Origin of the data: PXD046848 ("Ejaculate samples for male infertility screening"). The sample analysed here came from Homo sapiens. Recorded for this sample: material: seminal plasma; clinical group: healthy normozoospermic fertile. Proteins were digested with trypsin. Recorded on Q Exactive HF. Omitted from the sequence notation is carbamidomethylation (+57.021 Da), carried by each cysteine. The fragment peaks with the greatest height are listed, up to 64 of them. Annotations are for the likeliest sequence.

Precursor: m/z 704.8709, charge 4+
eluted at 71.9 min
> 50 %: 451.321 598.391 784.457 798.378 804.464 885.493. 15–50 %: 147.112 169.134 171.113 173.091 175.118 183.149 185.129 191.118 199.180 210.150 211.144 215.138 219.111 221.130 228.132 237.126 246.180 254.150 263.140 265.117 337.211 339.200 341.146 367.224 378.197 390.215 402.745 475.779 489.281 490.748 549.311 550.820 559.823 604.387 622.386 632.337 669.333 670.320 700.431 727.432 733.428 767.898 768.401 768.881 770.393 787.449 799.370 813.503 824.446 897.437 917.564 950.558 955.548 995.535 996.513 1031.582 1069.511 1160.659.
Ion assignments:
147.112  y1
246.180  y2
767.898  y13++
824.446  y14++
669.333  b6
798.378  b7
897.437  b8
1069.511  b10
490.748  b9-H2O++
632.337  b12-H2O++
768.401  y13++ isotope
Best hit: SVRPNDEVTAVLAVQTELKECMVVK picked at isotope +1
P(correct): 0.55
Observed mass: 2815.454 Da (M+1 peak)